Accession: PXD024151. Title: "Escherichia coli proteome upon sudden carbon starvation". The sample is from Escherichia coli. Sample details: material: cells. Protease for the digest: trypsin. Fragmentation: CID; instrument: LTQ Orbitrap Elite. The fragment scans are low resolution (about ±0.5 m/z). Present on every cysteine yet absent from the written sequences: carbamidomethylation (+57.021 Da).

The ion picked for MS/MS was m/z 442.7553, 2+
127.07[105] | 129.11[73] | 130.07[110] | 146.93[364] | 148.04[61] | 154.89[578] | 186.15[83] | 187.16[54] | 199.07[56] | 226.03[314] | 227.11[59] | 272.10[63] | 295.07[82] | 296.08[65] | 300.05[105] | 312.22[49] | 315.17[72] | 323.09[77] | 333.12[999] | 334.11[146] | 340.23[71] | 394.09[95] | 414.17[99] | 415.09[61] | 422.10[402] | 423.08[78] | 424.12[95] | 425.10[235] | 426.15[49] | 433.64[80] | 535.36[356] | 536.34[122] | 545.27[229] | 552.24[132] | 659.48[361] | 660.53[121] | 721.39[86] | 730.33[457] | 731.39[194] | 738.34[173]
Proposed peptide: GPANVLWK
Assignment confidence: very strong
Mods: none
Chemical formula: C42H65N11O10
Precursor mass error: +5.0 ppm
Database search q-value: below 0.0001
Protein: Penicillin-binding protein 1A (mrcA, P02918)
Location: 318-325
Taxon: Escherichia coli
Precursor neutral mass: 883.496 Da
Ion assignments:
  146.93 y1
  333.12 y2
  545.27 y4
  659.48 y5
  730.33 y6
  414.17 y7²⁺
  154.89 b2
  226.03 b3
  340.23 b4
  552.24 b6
  738.34 b7
  129.11 y1-H2O
  130.07 y1-NH3
  315.17 y2-H2O
  323.09 b4-NH3
  422.10 b5-NH3
  721.39 b7-NH3
  127.07 a2
  433.64 p-H2O²⁺
  423.08 b5-NH3+i
  660.53 y5+i
  731.39 y6+i